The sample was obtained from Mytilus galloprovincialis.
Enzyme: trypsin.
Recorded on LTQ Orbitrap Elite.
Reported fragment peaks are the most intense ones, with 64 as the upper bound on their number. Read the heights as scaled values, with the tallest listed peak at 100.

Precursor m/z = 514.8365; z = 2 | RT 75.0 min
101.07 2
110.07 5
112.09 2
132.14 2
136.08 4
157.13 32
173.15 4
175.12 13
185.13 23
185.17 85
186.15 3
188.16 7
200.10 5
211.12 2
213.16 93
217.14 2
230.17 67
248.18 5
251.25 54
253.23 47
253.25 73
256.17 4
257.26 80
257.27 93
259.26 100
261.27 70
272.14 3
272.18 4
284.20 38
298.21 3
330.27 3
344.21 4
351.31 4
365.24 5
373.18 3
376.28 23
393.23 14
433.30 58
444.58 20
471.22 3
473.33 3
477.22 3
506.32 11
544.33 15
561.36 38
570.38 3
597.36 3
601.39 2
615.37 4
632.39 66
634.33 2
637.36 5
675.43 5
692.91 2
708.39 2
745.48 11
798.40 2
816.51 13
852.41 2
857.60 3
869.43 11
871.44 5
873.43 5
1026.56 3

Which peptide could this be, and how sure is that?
{"VIAIAQGK[TMT6plex]": "99%"}

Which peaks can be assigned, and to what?
imm. Q: 101.07
a2: 185.17
b2: 213.16
intact tag: 230.17
int. AIA: 256.17
b3: 284.20
int. IAI: 298.21
y1: 376.28
y2: 433.30
y3-NH3: 544.33
y3: 561.36
y4-NH3: 615.37
y4: 632.39
y5: 745.48
y6: 816.51